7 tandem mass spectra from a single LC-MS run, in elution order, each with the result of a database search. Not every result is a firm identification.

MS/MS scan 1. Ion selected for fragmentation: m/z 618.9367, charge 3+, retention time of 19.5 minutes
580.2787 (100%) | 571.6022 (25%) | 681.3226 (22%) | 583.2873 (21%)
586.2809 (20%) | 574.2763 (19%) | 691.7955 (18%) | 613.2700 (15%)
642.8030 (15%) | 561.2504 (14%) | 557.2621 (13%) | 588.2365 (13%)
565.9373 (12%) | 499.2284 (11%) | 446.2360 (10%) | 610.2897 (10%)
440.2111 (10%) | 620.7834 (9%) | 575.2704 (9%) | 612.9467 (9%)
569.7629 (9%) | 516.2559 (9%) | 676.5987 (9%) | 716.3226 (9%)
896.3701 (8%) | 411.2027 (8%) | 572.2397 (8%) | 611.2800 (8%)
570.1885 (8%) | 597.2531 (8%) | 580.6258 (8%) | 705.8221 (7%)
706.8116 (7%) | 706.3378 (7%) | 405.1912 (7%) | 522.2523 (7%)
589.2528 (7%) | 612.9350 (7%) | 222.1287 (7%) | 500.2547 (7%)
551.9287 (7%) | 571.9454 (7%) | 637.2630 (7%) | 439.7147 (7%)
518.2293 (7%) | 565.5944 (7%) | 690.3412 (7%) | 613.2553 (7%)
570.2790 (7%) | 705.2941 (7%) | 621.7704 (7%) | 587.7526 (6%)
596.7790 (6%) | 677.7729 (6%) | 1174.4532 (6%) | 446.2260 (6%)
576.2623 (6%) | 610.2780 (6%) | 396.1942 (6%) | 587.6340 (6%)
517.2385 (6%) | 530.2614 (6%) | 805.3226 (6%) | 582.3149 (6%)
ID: SSQGLHAPTS[+79.9663]PEHAEAR
Assignment confidence: good, 95%
Other contenders: SSQGLHAPT[+79.9663]SPEHAEAR, speculative, 5%
The site of the modification is ambiguous.
Error: -9.4 ppm
Bond coverage: 10 of 16
Identified fragments (top candidate): 446.2360 [y4] | 583.2873 [y5] | 405.1912 [y7++] | 587.7526 [y10++] | 691.7955 [y12++] | 518.2293 [y14+++] | 610.2897 [b6] | 681.3226 [b7] | 440.2111 [b9++] | 572.2397 [b11++] | 705.2941 [b13++] | 805.3226 [b15++] | 396.1942 [y7-H2O++] | 439.7147 [y8-H3PO4++] | 574.2763 [y11-H3PO4++] | 642.8030 [y12-H3PO4++] | 586.2809 [p-H3PO4+++] | 612.9350 [p-H2O+++] | 613.2700 [p-NH3+++]

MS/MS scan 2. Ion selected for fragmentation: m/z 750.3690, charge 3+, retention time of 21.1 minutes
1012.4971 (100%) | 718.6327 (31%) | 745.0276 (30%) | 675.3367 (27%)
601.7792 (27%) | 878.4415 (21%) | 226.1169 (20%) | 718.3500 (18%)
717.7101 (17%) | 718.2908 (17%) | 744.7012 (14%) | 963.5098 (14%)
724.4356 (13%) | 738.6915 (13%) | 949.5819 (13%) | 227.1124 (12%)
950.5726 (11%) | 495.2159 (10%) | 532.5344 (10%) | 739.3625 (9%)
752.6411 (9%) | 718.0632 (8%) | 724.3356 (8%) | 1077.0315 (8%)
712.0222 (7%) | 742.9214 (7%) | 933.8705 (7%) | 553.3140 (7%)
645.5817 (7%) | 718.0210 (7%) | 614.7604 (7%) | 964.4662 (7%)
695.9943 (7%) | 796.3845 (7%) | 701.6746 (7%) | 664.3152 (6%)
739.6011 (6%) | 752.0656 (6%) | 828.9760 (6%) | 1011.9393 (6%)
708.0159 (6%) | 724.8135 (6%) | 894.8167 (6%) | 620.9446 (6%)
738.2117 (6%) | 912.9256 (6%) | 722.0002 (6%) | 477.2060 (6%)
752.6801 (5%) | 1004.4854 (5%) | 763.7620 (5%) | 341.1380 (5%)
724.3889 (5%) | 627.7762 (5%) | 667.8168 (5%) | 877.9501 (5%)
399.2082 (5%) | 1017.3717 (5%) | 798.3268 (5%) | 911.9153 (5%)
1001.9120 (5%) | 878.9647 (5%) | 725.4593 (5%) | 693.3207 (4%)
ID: PQPGDPNSRPSS[+79.9663]PKPAQPALK
Assignment confidence: fair, 75%
Other contenders: PQPGDPNSRPS[+79.9663]SPKPAQPALK, speculative, 10%; PQPGDPNS[+79.9663]RPSSPKPAQPALK, speculative, 10%
The site of the modification is ambiguous.
Identified fragments (top candidate): 724.4356 [y7] | 949.5819 [y9] | 877.9501 [y16++] | 1012.4971 [y19++] | 675.3367 [y19+++] | 718.0210 [y20+++] | 226.1169 [b2] | 495.2159 [b5] | 553.3140 [y11-H3PO4++] | 963.5098 [y19-H3PO4++] | 477.2060 [b5-H2O] | 601.7792 [b12-H3PO4++] | 717.7101 [p-H3PO4+++] | 744.7012 [p-NH3+++]

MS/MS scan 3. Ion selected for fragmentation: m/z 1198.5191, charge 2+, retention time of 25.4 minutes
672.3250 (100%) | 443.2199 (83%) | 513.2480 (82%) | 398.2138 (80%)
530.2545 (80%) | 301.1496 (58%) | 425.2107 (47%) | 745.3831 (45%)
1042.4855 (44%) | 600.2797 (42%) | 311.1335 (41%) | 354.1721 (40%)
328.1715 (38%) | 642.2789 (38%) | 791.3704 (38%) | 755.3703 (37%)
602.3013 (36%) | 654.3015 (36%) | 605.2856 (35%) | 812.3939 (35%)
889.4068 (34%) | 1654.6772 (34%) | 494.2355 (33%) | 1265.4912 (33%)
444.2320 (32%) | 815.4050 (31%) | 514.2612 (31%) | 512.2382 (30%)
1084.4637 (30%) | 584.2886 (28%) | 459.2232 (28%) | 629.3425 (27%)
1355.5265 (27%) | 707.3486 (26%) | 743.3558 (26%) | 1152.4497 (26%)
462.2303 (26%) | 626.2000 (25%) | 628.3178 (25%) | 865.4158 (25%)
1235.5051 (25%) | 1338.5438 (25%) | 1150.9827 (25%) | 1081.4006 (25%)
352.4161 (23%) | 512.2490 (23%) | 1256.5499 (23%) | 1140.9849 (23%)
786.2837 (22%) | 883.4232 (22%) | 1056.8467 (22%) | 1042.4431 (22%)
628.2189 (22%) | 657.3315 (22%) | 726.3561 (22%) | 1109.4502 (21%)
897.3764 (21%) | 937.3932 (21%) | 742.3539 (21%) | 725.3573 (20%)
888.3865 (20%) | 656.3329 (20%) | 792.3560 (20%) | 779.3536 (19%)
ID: ASAAAASAAAASAASGS[+79.9663]PGPGEGSAGGEK
Assignment confidence: tentative, 60%
Other contenders: ASAAAASAAAASAAS[+79.9663]GSPGPGEGSAGGEK, speculative, 20%; ASAAAASAAAAS[+79.9663]AASGSPGPGEGSAGGEK, speculative, 5%
The site of the modification is ambiguous.
Identified fragments (top candidate): 605.2856 [y7] | 888.3865 [y10] | 1042.4855 [y12] | 301.1496 [b4] | 443.2199 [b6] | 530.2545 [b7] | 672.3250 [b9] | 743.3558 [b10] | 354.1721 [b5-H2O] | 425.2107 [b6-H2O] | 512.2490 [b7-H2O] | 725.3573 [b10-H2O] | 883.4232 [b12-H2O]

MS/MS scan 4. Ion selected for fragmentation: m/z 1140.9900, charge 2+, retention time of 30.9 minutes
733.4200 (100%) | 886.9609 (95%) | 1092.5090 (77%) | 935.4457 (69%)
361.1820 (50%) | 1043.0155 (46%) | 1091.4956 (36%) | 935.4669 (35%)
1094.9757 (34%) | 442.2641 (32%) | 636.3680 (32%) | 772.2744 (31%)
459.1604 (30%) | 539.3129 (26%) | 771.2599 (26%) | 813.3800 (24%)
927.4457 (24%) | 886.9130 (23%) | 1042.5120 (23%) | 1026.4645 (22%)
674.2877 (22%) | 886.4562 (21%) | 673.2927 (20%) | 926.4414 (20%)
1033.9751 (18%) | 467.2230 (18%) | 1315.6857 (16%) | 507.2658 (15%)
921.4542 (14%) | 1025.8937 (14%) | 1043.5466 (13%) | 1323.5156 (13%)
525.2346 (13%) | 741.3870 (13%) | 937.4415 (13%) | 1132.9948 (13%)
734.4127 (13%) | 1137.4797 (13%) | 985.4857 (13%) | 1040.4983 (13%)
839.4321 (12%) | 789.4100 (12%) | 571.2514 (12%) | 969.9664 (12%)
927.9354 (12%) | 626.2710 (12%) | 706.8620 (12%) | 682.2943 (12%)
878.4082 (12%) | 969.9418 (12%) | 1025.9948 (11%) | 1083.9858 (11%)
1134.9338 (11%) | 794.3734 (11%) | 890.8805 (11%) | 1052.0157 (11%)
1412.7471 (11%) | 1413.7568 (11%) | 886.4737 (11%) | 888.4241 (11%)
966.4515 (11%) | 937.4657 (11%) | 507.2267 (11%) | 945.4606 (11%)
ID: DQS[+79.9663]PPPSPPPS[+79.9663]YHPPPPPTK via the M+1 peak
Assignment confidence: tentative, 45%
Other contenders: DQS[+79.9663]PPPS[+79.9663]PPPSYHPPPPPTK via the M+1 peak, tentative, 45%
The site of the modification is ambiguous.
Identified fragments (top candidate): 442.2641 [y4] | 539.3129 [y5] | 636.3680 [y6] | 733.4200 [y7] | 886.9130 [y16++] | 935.4457 [y17++] | 789.4100 [y15-H3PO4++] | 878.4082 [y16-NH3++] | 886.4562 [y17-H3PO4++] | 926.4414 [y17-H2O++] | 1033.9751 [y19-H3PO4++] | 771.2599 [b7-H2O] | 1091.4956 [p-H3PO4++] | 459.1604 [internal S[+79.9663]PPP] | 886.9609 [y17-H3PO4++ isotope]

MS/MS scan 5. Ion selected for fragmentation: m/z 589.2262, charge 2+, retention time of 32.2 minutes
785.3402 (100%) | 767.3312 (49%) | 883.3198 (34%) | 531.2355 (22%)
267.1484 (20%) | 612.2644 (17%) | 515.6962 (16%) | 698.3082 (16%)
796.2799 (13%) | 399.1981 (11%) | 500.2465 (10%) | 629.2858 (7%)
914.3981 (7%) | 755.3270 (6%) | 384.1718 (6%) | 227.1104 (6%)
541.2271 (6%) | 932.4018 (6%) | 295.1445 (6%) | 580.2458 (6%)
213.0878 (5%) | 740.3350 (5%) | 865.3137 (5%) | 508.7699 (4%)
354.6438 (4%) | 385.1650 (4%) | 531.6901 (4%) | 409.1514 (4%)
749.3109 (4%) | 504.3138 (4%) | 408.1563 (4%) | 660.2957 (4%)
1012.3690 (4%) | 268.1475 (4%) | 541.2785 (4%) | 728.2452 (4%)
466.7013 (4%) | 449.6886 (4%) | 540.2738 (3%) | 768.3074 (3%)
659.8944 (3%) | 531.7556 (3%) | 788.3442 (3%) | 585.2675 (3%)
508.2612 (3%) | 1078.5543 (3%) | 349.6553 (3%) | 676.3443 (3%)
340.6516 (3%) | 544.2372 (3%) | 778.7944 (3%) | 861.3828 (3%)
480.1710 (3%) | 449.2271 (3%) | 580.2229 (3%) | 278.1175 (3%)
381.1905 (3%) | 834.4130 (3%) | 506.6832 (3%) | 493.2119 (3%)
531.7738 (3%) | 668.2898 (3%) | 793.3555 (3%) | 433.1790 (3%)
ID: FFSS[+79.9663]ETTAAH
Assignment confidence: firm, 98%
Other contenders: none found
Error: -9.4 ppm
Bond coverage: 7 of 9
Identified fragments: 227.1104 [y2] | 399.1981 [y4] | 500.2465 [y5] | 629.2858 [y6] | 796.2799 [y7] | 883.3198 [y8] | 515.6962 [y9++] | 295.1445 [b2] | 381.1905 [y4-H2O] | 698.3082 [y7-H3PO4] | 349.6553 [y7-H3PO4++] | 785.3402 [y8-H3PO4] | 865.3137 [y8-H2O] | 932.4018 [y9-H3PO4] | 1012.3690 [y9-H2O] | 466.7013 [y9-H3PO4++] | 506.6832 [y9-H2O++] | 580.2458 [b5-H3PO4] | 267.1484 [a2] | 580.2229 [p-H2O++]

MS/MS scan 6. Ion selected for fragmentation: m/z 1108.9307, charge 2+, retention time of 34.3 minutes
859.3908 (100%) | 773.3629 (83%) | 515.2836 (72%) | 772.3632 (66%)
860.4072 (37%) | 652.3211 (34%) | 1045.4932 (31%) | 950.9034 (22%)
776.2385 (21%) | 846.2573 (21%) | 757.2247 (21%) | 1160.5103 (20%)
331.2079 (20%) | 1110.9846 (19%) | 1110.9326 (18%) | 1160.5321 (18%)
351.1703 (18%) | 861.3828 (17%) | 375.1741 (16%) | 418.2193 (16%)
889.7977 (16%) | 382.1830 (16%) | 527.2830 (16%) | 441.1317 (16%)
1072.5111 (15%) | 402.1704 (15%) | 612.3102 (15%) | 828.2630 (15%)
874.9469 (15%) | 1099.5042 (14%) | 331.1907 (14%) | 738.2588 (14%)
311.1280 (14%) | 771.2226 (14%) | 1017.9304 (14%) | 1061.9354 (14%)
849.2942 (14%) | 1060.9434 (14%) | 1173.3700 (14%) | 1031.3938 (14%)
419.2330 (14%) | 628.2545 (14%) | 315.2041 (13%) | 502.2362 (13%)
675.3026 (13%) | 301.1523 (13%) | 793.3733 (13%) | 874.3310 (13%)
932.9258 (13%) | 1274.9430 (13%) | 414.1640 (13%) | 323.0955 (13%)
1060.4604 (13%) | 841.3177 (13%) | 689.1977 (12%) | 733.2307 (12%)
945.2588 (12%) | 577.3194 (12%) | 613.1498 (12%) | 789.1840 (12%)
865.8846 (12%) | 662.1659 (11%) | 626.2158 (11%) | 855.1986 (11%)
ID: SDEGDSDS[+79.9663]ALDSVSPC[+57.0215]PSSPK
Assignment confidence: tentative, 50%
Other contenders: SDEGDS[+79.9663]DSALDSVSPC[+57.0215]PSSPK, speculative, 30%; S[+79.9663]DEGDSDSALDSVSPC[+57.0215]PSSPK, speculative, 5%
The site of the modification is ambiguous.
Identified fragments (top candidate): 515.2836 [y5] | 675.3026 [y6] | 772.3632 [y7] | 859.3908 [y8] | 1045.4932 [y10] | 1160.5321 [y11] | 865.8846 [y17-H3PO4++] | 855.1986 [b8-H2O]

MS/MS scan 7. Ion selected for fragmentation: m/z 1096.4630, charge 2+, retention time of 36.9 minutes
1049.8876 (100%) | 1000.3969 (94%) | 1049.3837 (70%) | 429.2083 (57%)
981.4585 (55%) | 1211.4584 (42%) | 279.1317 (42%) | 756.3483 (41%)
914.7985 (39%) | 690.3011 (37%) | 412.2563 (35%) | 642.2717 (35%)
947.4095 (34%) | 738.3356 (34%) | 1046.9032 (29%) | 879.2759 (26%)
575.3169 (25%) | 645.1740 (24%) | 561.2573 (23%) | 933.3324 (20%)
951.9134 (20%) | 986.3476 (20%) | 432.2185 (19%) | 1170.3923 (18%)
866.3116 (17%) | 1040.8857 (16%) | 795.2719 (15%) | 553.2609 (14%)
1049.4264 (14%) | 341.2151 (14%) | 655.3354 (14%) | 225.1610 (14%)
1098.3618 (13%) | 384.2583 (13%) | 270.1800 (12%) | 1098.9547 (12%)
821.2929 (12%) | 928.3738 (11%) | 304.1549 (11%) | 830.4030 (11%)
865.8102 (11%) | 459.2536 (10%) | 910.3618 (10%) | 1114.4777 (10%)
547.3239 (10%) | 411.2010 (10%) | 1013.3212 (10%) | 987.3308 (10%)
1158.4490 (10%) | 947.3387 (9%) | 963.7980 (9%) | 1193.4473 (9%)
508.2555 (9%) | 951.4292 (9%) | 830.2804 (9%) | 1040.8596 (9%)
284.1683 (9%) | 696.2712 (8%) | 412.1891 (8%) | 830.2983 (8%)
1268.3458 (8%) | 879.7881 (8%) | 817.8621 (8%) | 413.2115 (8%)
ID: GQAATPETPQPS[+79.9663]PPGGSGSEPY
Assignment confidence: good, 85%
Other contenders: none found
Error: +0.4 ppm
Bond coverage: 6 of 21
Identified fragments: 279.1317 [y2] | 696.2712 [y7] | 947.4095 [y10] | 1211.4584 [y12] | 429.2083 [b5] | 756.3483 [b8] | 981.4585 [b10] | 1193.4473 [y12-H2O] | 411.2010 [b5-H2O] | 412.1891 [b5-NH3] | 508.2555 [b6-H2O] | 738.3356 [b8-H2O] | 553.2609 [internal PETPQ]

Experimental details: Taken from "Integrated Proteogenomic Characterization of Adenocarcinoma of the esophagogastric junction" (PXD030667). Species sampled: Homo sapiens. Digestion protease: trypsin. Note that the instrument was autoflex.